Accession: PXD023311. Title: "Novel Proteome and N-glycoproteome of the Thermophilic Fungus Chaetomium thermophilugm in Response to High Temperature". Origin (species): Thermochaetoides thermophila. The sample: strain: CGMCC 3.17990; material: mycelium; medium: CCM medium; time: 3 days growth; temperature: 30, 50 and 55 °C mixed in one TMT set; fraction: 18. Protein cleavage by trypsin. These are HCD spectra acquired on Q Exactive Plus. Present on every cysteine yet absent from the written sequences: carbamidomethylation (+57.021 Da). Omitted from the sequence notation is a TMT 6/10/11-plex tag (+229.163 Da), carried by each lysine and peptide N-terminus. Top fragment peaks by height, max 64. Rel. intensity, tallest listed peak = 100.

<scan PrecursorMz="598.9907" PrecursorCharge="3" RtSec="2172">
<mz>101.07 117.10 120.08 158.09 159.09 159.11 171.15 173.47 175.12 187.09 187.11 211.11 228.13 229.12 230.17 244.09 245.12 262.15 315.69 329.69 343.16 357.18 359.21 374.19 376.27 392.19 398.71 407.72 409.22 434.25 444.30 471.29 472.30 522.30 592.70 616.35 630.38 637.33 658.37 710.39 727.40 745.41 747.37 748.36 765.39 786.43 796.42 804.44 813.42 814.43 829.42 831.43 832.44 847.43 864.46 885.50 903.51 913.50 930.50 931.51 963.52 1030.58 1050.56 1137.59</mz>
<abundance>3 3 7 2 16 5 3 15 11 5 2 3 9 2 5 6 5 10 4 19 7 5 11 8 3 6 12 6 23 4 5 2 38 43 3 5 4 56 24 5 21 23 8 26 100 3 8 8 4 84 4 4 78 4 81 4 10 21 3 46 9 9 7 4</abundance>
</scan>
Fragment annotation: 175.12 y1 | 262.15 y2 | 409.22 y3 | 522.30 y4 | 637.33 y5 | 765.39 y6 | 864.46 y7 | 963.52 y8 | 1050.56 y9 | 1137.59 y10 | 359.21 b1 | 472.30 b2 | 658.37 b3 | 745.41 b4 | 832.44 b5 | 931.51 b6 | 1030.58 b7 | 158.09 y1-17 | 245.12 y2-17 | 392.19 y3-17 | 747.37 y6-18 | 748.36 y6-17 | 374.19 y6-18(2+) | 847.43 y7-17 | 727.40 b4-18 | 814.43 b5-18 | 913.50 b6-18 | 444.30 a2 | 630.38 a3 | 804.44 a5 | 903.51 a6 | 159.11 internal-SV-28 | 187.11 internal-SV | 228.13 internal-VQ | 229.12 internal-DI | 244.09 internal-QD | 343.16 internal-VQD | 357.18 internal-QDI | 101.07 immonium Q | 120.08 immonium F | 159.09 immonium W | 230.17 cleaved tag
ID: EIWSSVVQDIFSR [almost certain, 99%]
Elemental formula: C79[13C]4H128N19[15N]O24
Monoisotopic mass: 1793.9515 Da
Precursor mass error: -0.7 ppm
Bond coverage: 12 of 12
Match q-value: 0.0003
Protein: A-kinase anchor protein 7-like phosphoesterase domain-containing protein (CTHT_0013710, G0S1I4)
Residues: 184-196
Observed mass: 1793.950 Da
Residues whose order the peaks leave open: none